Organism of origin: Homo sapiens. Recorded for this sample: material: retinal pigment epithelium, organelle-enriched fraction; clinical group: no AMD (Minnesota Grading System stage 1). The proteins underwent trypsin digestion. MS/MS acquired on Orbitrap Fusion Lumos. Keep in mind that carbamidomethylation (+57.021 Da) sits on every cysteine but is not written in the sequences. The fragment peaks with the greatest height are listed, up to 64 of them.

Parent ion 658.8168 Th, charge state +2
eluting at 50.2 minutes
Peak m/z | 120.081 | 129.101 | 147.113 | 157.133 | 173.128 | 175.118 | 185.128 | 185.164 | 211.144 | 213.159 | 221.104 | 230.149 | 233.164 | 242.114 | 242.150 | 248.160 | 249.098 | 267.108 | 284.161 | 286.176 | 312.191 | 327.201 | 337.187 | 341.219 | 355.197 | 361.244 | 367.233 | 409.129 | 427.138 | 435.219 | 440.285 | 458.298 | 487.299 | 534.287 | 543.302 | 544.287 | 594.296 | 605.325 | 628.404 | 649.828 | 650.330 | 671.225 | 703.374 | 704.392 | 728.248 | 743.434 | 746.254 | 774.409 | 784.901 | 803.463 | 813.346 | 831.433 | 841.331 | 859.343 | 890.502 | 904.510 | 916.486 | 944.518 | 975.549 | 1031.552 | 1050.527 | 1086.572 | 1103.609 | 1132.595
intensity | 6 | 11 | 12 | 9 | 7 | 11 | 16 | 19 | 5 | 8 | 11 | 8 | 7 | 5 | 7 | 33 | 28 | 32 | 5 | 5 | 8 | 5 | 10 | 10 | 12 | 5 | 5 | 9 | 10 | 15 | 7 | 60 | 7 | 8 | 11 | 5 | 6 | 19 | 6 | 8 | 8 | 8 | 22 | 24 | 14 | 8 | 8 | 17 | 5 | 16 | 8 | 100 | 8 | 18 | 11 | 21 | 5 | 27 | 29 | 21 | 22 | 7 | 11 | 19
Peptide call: EHCFDGIPITK (99%)
Modifications: only the fixed ones
Elemental formula: C58H89N15O18S
Theoretical neutral mass: 1315.6231 Da
Mass error: -3.1 ppm
Matched intensity: 37%
Bonds covered: 10 of 10
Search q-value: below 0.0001
Protein: Coronin-2B (CORO2B, Q9UQ03)
Location: 28-38
Protein's organism: Homo sapiens
Observed mass: 1315.619 Da
Order not fixed by the main ion series: none
Peak assignments: 120.081 = imm(F), 129.101 = y1-18, 147.113 = y1, 230.149 = y2-18, 248.160 = y2, 249.098 = b2-18, 267.108 = b2, 312.191 = int PIT, 361.244 = y3, 409.129 = b3-18, 427.138 = b3, 440.285 = y4-18, 458.298 = y4, 594.296 = y10(2+), 628.404 = y6, 671.225 = b5-18, 728.248 = b6-18, 743.434 = y7, 746.254 = b6, 841.331 = b7-18, 859.343 = b7, 890.502 = y8, 1050.527 = y9
Likely also present: LATSLGASEQALR/2 at m/z 658.86, with 175.118 = y1, 185.128 = b2, 286.176 = b3, 487.299 = y4, 703.374 = y6, 774.409 = y7, 831.433 = y8, 944.518 = y9, 1031.552 = y10, 1132.595 = y11